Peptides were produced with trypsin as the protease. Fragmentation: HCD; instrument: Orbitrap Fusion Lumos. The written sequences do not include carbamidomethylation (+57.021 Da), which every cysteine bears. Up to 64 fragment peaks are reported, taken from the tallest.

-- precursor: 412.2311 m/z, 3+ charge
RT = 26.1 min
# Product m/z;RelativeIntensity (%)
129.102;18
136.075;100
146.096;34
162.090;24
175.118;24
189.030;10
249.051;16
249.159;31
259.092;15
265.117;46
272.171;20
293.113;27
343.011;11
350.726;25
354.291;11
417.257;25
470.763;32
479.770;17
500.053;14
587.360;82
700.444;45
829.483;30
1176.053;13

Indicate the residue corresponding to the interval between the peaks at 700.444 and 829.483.
The residue mass of glutamate (E) is 129.043, which matches the gap of 129.039.

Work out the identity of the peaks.
175.118 (y1 +R), 417.257 (y3 +NK), 587.360 (y5 +GL), 700.444 (y6 +L), 350.726 (y6++), 829.483 (y7 +E), 479.770 (y8++ +E), 470.763 (y8-H2O++), 249.159 (a2), 259.092 (internal EE), 265.117 (internal YE-CO), 293.113 (internal YE), 136.075 (immonium Y)

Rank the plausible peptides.
LYEELGLNKR, probability 99%

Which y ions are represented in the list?
y1, y3, y5, y6, y7 and y8.